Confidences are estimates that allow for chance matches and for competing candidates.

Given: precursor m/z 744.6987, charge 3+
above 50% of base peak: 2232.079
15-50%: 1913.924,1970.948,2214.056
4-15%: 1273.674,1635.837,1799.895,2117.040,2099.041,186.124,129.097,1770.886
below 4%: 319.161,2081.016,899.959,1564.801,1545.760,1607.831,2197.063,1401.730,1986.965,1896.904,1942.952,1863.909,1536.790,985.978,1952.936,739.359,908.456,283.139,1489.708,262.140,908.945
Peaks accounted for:
262.140	y2+ +KD
319.161	y3+ +G
1863.909	y16+
1273.674	b12+
1401.730	b13+ +Q
1564.801	b14+ +Y
1635.837	b15+ +A
899.959	b16++ +Y
1913.924	b17+ +D
1970.948	b18+ +G
985.978	b18++
2099.041	b19+ +K
283.139	b6-NH3++
1896.904	b17-NH3+
1952.936	b18-H2O+
2081.016	b19-H2O+
1607.831	a15+
1942.952	a18+
2232.079	precursor+
186.124	internal GK
Sequence: VGPDGRLLRGHDQYAYDGKD
Match confidence: good, 90%
Not ruled out: none found
Chemical formula: C96H146N30O32
Bond coverage: 9 of 19
Organism: Homo sapiens
Measured neutral mass: 2231.074 Da
Residues whose order the peaks leave open: V1-D4, G5-D12

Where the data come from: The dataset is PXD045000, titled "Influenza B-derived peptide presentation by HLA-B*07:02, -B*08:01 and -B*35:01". Sampled organism(s): Homo sapiens. Recorded for this sample: strain: C1R.B*07:02; material: B-lymphoblastoid cells; genotype: transfected with HLA-B*07:02; treatment: uninfected; extract: HLA class I peptides immunopurified with W6/32 antibody; fraction: pool 4. Digestion enzyme: none used. Mass spectrometer: Q Exactive.